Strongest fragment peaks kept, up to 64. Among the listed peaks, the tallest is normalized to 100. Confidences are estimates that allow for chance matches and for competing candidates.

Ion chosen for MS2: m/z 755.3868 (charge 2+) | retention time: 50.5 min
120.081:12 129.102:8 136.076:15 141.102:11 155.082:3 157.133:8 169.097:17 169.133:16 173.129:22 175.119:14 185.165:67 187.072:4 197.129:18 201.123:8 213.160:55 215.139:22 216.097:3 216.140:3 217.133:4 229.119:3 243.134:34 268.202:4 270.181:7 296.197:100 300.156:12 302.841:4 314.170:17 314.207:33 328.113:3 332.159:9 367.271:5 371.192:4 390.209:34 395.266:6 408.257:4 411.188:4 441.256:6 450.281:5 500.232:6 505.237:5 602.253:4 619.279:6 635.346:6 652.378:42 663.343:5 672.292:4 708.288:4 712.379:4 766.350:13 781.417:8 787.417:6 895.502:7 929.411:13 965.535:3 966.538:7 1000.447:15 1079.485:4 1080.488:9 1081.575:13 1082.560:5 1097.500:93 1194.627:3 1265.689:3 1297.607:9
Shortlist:
  VITVPAYFNDSQR [99%]
Chemical formula: C68H104N18O21 | Peptide ends: one end was not made by the enzyme | Order not shown by the fragments: V1-I2, S11-Q12
Fragment assignments: 296.197 b3-H2O, 1097.500 y9, 185.165 a2, 213.160 b2, 390.209 y3, 314.207 b3, 173.129 int(TV-CO), 215.139 int(IT), 197.129 int(VP), 169.097 int(PA), 169.133 int(VP-CO), 1000.447 y8, 136.076 Y immonium, 175.119 y1, 929.411 y7, 766.350 y6, 120.081 F immonium, 141.102 int(PA-CO), 332.159 int(PAY), 1297.607 y11, 201.123 int(TV), 395.266 b4-H2O, 619.279 y5, 505.237 y4, 1079.485 y9-H2O, 602.253 y5-NH3, 216.140 int(IT) isotope, 216.097 int(SQ)

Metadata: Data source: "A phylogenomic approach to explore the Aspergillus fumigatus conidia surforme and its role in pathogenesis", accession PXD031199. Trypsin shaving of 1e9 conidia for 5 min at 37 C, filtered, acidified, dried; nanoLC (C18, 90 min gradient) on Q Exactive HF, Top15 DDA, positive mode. The sample: material: conidial surface peptides (trypsin shaving); medium: potato dextrose agar. The digestion used trypsin. MS used: Q Exactive HF.